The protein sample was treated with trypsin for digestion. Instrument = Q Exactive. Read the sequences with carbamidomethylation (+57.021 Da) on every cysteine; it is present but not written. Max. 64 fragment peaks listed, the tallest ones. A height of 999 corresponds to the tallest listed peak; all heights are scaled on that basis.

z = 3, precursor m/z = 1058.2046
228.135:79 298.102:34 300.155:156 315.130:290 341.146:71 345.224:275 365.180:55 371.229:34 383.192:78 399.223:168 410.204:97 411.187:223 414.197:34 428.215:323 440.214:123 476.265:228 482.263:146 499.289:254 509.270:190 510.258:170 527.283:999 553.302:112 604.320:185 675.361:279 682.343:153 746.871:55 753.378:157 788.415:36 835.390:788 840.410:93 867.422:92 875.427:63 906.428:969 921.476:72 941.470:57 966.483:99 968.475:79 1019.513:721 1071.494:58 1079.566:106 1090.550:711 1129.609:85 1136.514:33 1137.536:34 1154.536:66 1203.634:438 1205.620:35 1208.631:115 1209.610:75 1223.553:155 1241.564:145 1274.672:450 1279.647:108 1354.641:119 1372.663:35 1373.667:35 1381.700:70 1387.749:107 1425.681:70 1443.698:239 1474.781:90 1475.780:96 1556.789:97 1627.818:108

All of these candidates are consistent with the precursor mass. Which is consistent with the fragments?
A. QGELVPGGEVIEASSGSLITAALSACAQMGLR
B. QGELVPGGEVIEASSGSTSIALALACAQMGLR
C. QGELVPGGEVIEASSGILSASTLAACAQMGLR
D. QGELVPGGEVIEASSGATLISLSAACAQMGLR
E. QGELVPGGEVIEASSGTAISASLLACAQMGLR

B, QGELVPGGEVIEASSGSTSIALALACAQMGLR.

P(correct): 99%
What each peak is:
b5+ 527.283
y8+ 906.428
y7+ 835.390
y9+ 1019.513
y10+ 1090.550
y12+ 1274.672
y11+ 1203.634
b4+ 428.215
b3+ 315.130
y6+ 675.361
y3+ 345.224
a5+ 499.289
y4+ 476.265
b4-NH3+ 411.187
b5-H2O+ 509.270
y5+ 604.320
y9++ 510.258
int(GELV) 399.223
int(GEL) 300.155
int(PGGEV) 440.214
int(PGGEVI) 553.302
b13+ 1279.647
y13+ 1387.749
b11+ 1079.566
b10+ 966.483
b4-H2O+ 410.204
y14+ M+1 1475.780
b9+ 867.422
y14+ 1474.781
y24-NH3++ 1209.610
int(PGGE) 341.146
y15++ 788.415
b3-NH3+ 298.102